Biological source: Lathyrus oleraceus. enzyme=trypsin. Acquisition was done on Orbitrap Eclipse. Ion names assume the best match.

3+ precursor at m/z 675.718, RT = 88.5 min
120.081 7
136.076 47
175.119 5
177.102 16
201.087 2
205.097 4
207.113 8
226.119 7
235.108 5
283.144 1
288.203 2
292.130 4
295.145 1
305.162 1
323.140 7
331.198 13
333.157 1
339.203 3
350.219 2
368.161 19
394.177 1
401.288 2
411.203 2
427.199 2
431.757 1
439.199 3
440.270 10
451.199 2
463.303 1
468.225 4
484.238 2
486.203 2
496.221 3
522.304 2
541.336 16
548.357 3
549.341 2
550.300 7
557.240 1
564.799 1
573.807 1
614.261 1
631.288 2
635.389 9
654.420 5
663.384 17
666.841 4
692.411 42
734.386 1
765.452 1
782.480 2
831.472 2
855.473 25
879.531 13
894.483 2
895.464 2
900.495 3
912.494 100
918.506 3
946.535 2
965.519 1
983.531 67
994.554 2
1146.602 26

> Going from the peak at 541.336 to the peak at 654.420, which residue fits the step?
They sit 113.084 apart, and that matches leucine or isoleucine (L/I) (residue mass 113.084).

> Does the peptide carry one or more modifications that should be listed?
No, none.

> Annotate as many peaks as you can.
201.087 (b2); 331.198 (y3); 339.203 (PQI internal); 350.219 (LVH internal); 431.757 (y8-NH3++); 440.270 (y8++); 463.303 (LVHI internal); 484.238 (PASLD internal); 522.304 (a5); 541.336 (y5); 549.341 (PQIPL internal); 550.300 (b5); 573.807 (b11++); 654.420 (y6); 663.384 (b6); 765.452 (y7-NH3); 782.480 (y7); 831.472 (b8); 879.531 (y8); 900.495 (b9-H2O); 918.506 (b9); 994.554 (y9)

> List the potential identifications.
- AELVHIPASLDPQIPLPSK | 99%
Probable second peptide in the scan: GFYAGYGSFLLR, charge 2, m/z 675.85; its peaks: 175.119 (y1); 205.097 (b2); 288.203 (y2); 368.161 (b3); 401.288 (y3); 439.199 (b4); 496.221 (b5); 548.357 (y4); 635.389 (y5); 692.411 (y6); 855.473 (y7); 912.494 (y8); 983.531 (y9); 1146.602 (y10)